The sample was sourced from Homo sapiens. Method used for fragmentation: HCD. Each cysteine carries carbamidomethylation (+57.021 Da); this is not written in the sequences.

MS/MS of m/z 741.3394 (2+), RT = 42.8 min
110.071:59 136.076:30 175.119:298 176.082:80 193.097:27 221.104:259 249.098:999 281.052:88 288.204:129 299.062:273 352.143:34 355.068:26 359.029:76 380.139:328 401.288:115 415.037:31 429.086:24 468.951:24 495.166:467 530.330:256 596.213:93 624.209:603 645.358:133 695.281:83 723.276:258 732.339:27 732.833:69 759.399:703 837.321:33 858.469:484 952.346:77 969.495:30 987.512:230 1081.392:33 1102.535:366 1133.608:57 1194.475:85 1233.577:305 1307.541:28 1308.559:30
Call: (pyro)-QHMDEVNDELIR
How sure: very strong, 99%
Modified residues: cyclisation to pyroglutamate on the N-terminus; Chemical formula: C61H96N18O23S; Calculated monoisotopic mass: 1480.6616 Da; Matched intensity: 88%; Bonds covered: 10 of 11; Protein match: Epidermal growth factor receptor kinase substrate 8-like protein 2 (EPS8L2, Q9H6S3); Precursor neutral mass: 1480.664 Da; Residues the ladder does not order: Q1-H2
Ion assignments: 110.071 -> imm H, 175.119 -> y1, 221.104 -> a2, 249.098 -> b2, 288.204 -> y2, 352.143 -> a3, 380.139 -> b3, 401.288 -> y3, 495.166 -> b4, 530.330 -> y4, 596.213 -> a5, 624.209 -> b5, 645.358 -> y5, 695.281 -> a6, 723.276 -> b6, 732.339 -> p-18^2+, 759.399 -> y6, 837.321 -> b7, 858.469 -> y7, 952.346 -> b8, 969.495 -> y8-18, 987.512 -> y8, 1081.392 -> b9, 1102.535 -> y9, 1194.475 -> b10, 1233.577 -> y10